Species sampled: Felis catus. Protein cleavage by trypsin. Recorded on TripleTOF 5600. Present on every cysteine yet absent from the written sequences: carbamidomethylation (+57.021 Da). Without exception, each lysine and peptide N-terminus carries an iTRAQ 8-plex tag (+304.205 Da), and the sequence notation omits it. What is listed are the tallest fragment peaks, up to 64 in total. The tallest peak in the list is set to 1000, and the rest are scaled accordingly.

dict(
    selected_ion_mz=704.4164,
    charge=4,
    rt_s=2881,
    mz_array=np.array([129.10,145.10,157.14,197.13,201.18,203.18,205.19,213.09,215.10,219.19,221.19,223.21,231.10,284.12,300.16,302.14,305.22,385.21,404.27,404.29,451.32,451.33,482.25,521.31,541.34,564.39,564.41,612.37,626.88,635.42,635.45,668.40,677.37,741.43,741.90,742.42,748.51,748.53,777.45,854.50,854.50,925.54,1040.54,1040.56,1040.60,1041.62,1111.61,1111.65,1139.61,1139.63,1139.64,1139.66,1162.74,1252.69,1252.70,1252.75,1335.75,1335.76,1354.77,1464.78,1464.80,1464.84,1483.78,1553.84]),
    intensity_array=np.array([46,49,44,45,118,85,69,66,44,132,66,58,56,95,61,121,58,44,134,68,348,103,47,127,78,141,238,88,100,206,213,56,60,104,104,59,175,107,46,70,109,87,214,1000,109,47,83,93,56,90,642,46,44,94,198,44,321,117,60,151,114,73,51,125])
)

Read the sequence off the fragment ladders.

The precursor is at m/z 704.4164, its charge is 4+, and its neutral mass is 2813.636 Da.

Beginning at water plus a proton (19.018), read the y ions from the C-terminus:
y1 451.32: +432.30 = K(+304.21)
y2 564.41: +113.09 = L/I
y3 635.45: +71.04 = A
y4 748.53: +113.08 = L/I
y 1162.74: +414.21 = a gap, left open
From the final y ion to the whole peptide (MH+): 1651.90 = a gap, left open

Here is the b series, read from the N-terminus and starting from a proton (1.007):
b1 404.27: +403.26 = V with the terminal +304.21
b2 541.34: +137.07 = H
b3 612.37: +71.03 = A
b4 741.43: +129.06 = E
b5 854.50: +113.07 = L/I
b6 925.54: +71.04 = A
b7 1040.56: +115.02 = D
b8 1139.64: +99.08 = V
b9 1252.70: +113.06 = L/I
b 1553.84: +301.14 = a gap, left open

b 1553.84 plus y 1162.74 differs from the neutral mass plus two protons by 99.07 = V

Result: VHAELADVL{301.14}V{414.21}LALK, incomplete where a mass is shown. Any L could be I.

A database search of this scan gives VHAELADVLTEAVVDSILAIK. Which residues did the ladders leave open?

301.14 Da is TEA, whose residues add up to 301.127.
414.21 Da is VDSI, whose residues add up to 414.211.
Whole peptide: calculated 2813.636 Da, measured 2813.636.

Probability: 99%
Peak identities: y1 +K = 451.32; y2 +I = 564.41; y3 +A = 635.45; y4 +L = 748.53; y8 = 1162.74; b1 +V = 404.27; b2 +H = 541.34; b3 +A = 612.37; b4 +E = 741.43; b5 +L = 854.50; b6 +A = 925.54; b7 +D = 1040.56; b8 +V = 1139.64; b9 +L = 1252.70; b9++ = 626.88; b11++ +TE = 741.90; b12 +A = 1553.84; b10-H2O = 1335.75; b11-H2O = 1464.80; a8 = 1111.65; internal TE-H2O = 213.09; internal DV = 215.10; internal TE = 231.10; internal TEA-H2O = 284.12; internal LAD = 300.16; internal TEA = 302.14; internal AELA = 385.21; intact tag = 305.22